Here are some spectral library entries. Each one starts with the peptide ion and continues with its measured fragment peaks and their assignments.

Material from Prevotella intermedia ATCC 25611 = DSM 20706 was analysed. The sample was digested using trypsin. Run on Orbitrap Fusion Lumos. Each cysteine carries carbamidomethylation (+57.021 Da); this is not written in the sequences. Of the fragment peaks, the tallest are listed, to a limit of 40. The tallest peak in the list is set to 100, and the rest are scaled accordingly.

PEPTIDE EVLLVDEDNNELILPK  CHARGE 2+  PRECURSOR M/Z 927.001
'1087.553': 100
'229.118': 98 b2
'342.203': 81 b3
'244.166': 66 y2
'1186.621': 61
'201.123': 44 a2
'603.324': 41
'357.250': 40 y3
'1349.684': 37
'1299.643': 34 y11
'306.112': 29
'324.192': 29 b3-H2O
'1420.722': 24
'1398.709': 24 y12
'235.075': 23
'227.175': 22 internal LL
'455.287': 21 b4
'175.119': 17
'817.420': 17
'171.149': 16
'718.352': 16
'199.180': 15 internal LL-CO
'813.292': 15
'490.241': 14
'147.113': 13 y1
'405.180': 13
'1030.531': 12
'717.232': 12
'830.317': 11
'504.248': 11
'199.144': 11
'943.400': 11
'129.102': 10 y1-H2O
'469.176': 10
'583.419': 10 y5
'1042.468': 10
'470.334': 10 y4
'213.160': 10 internal VL
'328.187': 10 internal LVD
'226.155': 9 y2-H2O
Probability correct: 0.99

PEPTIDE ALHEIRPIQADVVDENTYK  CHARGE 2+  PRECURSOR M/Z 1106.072
'1244.674': 100 b11
'1557.842': 87 b14
'129.102': 83 y1-H2O
'622.842': 75 b11^2+
'310.176': 61 y2
'1686.884': 60 b15
'1343.738': 55 b12
'1442.809': 55 b13
'942.481': 55 b17-H2O^2+
'525.267': 47 y4
'588.297': 46
'687.365': 45
'779.419': 44 b14^2+
'342.212': 43
'1042.556': 40
'720.415': 39 b6
'322.187': 38 b3
'672.376': 36 b12^2+
'658.377': 35
'136.075': 34 Imm-Y
'411.223': 34 y3
'1004.463': 34
'530.779': 34
'175.119': 34
'1098.062': 33
'295.507': 32
'1060.568': 31
'654.311': 30 y5
'486.776': 29
'147.112': 29 y1
'598.280': 29
'643.651': 28
'423.232': 28
'708.044': 28
'709.499': 27
'579.658': 26
'263.656': 25
'110.071': 25 Imm-H
'217.796': 25
'138.165': 22
Probability correct: 0.99